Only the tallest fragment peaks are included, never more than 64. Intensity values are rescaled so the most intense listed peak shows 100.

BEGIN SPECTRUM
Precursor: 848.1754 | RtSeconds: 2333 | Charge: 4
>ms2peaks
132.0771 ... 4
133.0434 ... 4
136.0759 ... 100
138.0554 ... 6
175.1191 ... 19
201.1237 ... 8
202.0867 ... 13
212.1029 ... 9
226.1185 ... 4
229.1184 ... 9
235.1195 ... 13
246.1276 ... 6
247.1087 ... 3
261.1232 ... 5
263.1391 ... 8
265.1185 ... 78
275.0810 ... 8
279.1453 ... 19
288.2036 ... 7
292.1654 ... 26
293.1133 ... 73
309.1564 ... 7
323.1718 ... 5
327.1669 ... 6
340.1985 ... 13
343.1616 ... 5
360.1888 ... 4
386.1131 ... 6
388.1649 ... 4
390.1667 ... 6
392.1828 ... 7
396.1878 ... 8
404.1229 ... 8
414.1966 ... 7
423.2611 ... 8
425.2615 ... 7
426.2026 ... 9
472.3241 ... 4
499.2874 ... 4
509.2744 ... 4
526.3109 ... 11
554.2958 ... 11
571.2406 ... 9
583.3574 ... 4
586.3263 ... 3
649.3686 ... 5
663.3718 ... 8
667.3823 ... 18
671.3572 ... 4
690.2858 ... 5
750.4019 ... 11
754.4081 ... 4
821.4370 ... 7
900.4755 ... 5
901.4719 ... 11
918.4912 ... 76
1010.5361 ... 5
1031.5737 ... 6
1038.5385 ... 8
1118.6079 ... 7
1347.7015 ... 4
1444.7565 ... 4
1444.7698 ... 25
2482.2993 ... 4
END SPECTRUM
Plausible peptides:
- YEVENC(cam)LPNKVDLSFHPTQSLPASHTHLR, probability 99%
Modifications: carbamidomethylation on C6
Theoretical neutral mass: 3388.6623 Da
Precursor mass error: +3.0 ppm
Matched intensity: 75%
Backbone bonds with an ion: 14 of 28
Protein: Alpha-2-macroglobulin (A2M, F6QAD8)
Species: Equus caballus
Order taken from the database: Y1-E2, E4-L7, P8-H16, P17-Q19
Ion assignments: 175.12 is y1, 288.20 is y2, 425.26 is y3, 526.31 is y4, 663.37 is y5, 750.40 is y6, 821.44 is y7, 918.49 is y8, 1031.57 is y9, 1118.61 is y10, 1444.77 is y13, 2482.30 is y22, 293.11 is b2, 392.18 is b3, 900.48 is y8-H2O, 901.47 is y8-NH3, 265.12 is a2, 201.12 is LS internal, 212.10 is PN internal, 229.12 is EV internal, 235.12 is HP internal, 275.08 is NC(cam) internal, 309.16 is PTQ-H2O internal, 327.17 is PTQ internal, 340.20 is PNK internal, 343.16 is VEN internal, 386.11 is ENC(cam)-H2O internal, 388.16 is NC(cam)L internal, 404.12 is ENC(cam) internal, 414.20 is PTQS internal, 554.30 is PNKVD internal, 667.38 is PNKVDL internal, 133.04 is imm C(cam), 136.08 is imm Y

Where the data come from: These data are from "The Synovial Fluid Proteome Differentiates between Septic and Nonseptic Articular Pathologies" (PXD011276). Sample organism: Equus caballus. Digestion: trypsin. The experiment used Q Exactive as its mass spectrometer.